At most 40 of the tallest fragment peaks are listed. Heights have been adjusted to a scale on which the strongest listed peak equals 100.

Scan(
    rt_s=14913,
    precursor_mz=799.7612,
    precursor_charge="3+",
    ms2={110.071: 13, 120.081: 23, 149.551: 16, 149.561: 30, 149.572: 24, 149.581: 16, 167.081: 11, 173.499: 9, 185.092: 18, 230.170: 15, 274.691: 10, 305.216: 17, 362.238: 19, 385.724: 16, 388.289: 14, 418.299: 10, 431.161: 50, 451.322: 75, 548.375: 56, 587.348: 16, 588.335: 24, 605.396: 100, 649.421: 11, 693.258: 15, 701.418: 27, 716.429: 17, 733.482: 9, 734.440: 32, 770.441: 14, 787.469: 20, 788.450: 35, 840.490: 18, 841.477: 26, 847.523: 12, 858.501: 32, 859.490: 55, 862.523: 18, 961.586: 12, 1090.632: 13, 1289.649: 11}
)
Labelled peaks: {"y1 +K(+304.21)": 451.322, "y2 +P": 548.375, "y2²⁺": 274.691, "y3 +G": 605.396, "y4 +E": 734.440, "y5 +L": 847.523, "b1 +(+304.21)-G": 362.238, "b3 +PQ(+0.98)": 588.335, "b4 +I": 701.418, "b5 +S": 788.450, "b6 +A": 859.490, "b10": 1289.649, "y4-H2O": 716.429, "y7-H2O": 1090.632, "b5-H2O": 770.441, "b6-H2O": 841.477, "internal-PS-H2O": 167.081, "internal-PS": 185.092, "internal-PSMD": 431.161, "F immonium": 120.081, "intact tag": 305.216}
Possible peptides:
#1 (+304.21)-GPQ(+0.98)ISAPSMDFNLEGPK(+304.21) (prob. 95%)
Molecular formula: C94[13C]14H171N21[15N]4O33S
Monoisotopic mass: 2396.2543 Da
Intensity explained: 67%
Bonds covered: 11 of 16
Source protein: AHNAK nucleoprotein (Ahnak, E9Q616)
Position in protein: 5224-5240
Organism: Mus musculus
Residues whose order the peaks leave open: P2-Q3, P7-D10, F11-N12

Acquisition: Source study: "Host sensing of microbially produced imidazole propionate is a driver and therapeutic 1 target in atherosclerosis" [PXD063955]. Derived from Mus musculus. Enzymatic digestion was performed using trypsin. Spectra from Orbitrap Fusion, fragmentation method HCD.